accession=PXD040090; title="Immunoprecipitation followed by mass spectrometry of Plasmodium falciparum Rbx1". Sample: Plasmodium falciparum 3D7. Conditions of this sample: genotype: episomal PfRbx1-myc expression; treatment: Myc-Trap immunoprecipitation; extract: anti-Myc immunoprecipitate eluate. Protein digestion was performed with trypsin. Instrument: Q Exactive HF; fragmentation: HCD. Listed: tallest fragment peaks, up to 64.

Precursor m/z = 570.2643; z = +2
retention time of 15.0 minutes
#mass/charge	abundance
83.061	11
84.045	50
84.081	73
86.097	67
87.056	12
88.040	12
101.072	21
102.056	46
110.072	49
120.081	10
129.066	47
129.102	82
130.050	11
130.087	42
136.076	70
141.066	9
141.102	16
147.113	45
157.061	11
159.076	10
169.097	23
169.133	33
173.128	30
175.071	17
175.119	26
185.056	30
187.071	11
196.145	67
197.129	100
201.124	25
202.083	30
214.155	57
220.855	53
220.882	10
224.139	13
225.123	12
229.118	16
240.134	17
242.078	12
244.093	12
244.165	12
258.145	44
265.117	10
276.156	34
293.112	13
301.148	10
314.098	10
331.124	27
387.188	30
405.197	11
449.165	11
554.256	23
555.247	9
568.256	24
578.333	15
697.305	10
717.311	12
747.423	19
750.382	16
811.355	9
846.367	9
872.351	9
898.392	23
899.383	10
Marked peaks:
147.113	y1
276.156	y2
405.197	y3
568.256	y4
697.305	y5
811.355	y6
898.392	y7
129.102	y1-18
130.087	y1-17
258.145	y2-18
387.188	y3-18
224.139	b2-18
225.123	b2-17
554.256	b5-18
555.247	b5-17
717.311	b6-18
846.367	b7-18
101.072	a1
214.155	a2
331.124	internal SNE
84.045	immonium E-18
84.081	immonium K-17
86.097	immonium L/I
87.056	immonium N
102.056	immonium E
136.076	immonium Y
Best hit: QISNEYEEK
Conf.: 99%
Not ruled out: none
Modifications: none | Precursor mass error: -0.2 ppm | Explained intensity: 51% | Bond coverage: 7 of 8 | Protein's organism: Plasmodium falciparum | Order not shown by the fragments: Q1-I2